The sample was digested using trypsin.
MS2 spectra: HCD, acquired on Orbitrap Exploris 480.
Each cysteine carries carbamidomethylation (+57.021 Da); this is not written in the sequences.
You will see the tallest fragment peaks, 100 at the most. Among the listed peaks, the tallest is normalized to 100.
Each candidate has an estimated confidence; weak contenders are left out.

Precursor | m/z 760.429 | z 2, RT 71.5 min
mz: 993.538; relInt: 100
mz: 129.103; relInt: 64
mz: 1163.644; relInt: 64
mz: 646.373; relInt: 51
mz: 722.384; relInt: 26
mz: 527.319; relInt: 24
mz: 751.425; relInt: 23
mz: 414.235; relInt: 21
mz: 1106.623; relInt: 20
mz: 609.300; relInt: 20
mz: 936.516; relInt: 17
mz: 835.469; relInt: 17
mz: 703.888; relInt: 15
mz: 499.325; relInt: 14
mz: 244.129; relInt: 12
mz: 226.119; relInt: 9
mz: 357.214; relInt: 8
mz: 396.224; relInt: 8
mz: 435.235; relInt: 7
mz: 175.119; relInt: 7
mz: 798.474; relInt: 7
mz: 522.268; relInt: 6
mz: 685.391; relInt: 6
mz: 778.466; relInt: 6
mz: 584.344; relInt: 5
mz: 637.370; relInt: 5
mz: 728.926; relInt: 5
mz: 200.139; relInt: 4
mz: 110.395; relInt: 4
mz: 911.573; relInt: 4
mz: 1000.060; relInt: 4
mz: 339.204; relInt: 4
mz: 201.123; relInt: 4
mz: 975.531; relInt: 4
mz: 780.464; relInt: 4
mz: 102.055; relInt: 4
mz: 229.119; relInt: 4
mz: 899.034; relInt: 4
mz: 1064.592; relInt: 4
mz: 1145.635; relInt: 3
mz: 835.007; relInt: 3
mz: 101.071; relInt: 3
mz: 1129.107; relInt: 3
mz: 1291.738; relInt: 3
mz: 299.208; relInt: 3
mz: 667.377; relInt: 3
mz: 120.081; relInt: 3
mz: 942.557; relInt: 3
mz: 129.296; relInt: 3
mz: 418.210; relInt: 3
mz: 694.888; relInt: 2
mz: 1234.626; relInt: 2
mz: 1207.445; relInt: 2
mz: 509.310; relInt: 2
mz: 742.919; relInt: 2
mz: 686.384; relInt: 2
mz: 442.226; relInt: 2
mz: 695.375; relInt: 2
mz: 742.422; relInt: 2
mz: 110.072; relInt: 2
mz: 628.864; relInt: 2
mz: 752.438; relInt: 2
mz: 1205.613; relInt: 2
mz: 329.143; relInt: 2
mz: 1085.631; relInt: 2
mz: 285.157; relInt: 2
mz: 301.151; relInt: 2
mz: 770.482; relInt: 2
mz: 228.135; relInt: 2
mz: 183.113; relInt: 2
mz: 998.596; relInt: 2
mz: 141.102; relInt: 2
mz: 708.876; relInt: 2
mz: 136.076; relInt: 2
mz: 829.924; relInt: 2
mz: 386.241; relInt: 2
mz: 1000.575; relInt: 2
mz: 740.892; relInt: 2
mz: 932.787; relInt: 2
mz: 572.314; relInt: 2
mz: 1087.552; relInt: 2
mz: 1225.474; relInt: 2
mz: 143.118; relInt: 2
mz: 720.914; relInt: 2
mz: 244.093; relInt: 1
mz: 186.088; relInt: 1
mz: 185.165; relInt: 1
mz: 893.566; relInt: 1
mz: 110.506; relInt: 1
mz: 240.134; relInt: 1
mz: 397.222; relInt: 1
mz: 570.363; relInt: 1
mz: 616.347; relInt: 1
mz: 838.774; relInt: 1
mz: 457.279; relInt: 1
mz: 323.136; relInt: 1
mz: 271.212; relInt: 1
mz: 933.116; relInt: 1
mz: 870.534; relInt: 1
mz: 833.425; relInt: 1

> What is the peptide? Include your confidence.
- LDKGIGTIISSPYR, probability 0.99

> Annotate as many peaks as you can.
175.119 (y1), 435.235 (y3), 522.268 (y4), 609.300 (y5), 722.384 (y6), 835.469 (y7), 936.516 (y8), 993.538 (y9), 1106.623 (y10), 1163.644 (y11), 1291.738 (y12), 646.373 (y12++), 703.888 (y13++), 229.119 (b2), 357.214 (b3), 414.235 (b4), 527.319 (b5), 584.344 (b6), 685.391 (b7), 798.474 (b8), 998.596 (b10), 1085.631 (b11), 418.210 (y3-NH3), 975.531 (y9-H2O), 1145.635 (y11-H2O), 637.370 (y12-H2O++), 694.888 (y13-H2O++), 695.375 (y13-NH3++), 339.204 (b3-H2O), 396.224 (b4-H2O), 509.310 (b5-H2O), 667.377 (b7-H2O), 780.464 (b8-H2O), 201.123 (a2), 386.241 (a4), 499.325 (a5), 770.482 (a8), 751.425 (prec-H2O++), 228.135 (int GIG), 244.129 (int DK), 299.208 (int KGI), 301.151 (int DKG), 136.076 (immonium Y)

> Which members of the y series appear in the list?
y1, y3, y4, y5, y6, y7, y8, y9, y10, y11, y12 and y13.

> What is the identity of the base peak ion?
What appears at m/z 993.538 is y9, namely the last 9 residues (GTIISSPYR), charge 1+.

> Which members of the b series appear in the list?
b2, b3, b4, b5, b6, b7, b8, b10 and b11.